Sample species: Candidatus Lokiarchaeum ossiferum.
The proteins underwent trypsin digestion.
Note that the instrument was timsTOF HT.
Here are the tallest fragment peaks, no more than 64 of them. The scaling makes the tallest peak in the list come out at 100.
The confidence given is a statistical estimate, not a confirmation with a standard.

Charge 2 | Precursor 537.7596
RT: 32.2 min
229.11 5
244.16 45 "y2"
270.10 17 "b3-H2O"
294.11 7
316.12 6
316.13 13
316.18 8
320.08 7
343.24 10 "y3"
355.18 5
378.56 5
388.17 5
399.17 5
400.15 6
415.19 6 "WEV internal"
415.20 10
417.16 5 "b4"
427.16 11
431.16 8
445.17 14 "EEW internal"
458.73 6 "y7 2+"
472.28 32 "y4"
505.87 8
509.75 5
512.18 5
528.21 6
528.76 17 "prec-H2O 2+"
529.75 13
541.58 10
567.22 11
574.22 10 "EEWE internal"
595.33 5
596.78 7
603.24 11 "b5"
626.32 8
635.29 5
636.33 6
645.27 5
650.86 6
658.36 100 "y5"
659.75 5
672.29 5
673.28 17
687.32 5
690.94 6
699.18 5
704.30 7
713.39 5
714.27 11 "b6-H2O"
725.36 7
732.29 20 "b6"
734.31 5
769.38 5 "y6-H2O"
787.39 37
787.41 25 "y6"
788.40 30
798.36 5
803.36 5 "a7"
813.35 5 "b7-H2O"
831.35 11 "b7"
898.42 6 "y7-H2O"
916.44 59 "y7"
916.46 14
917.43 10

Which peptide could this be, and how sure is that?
{"GTEEWEVPK": 0.99}

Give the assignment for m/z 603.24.
The peak at m/z 603.24 comes from b5, that is, the first 5 residues (GTEEW), charge 1+.

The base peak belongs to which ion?
The ion at m/z 658.36 is y5, corresponding to the last 5 residues (WEVPK), charge 1+.

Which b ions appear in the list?
b4, b5, b6 and b7.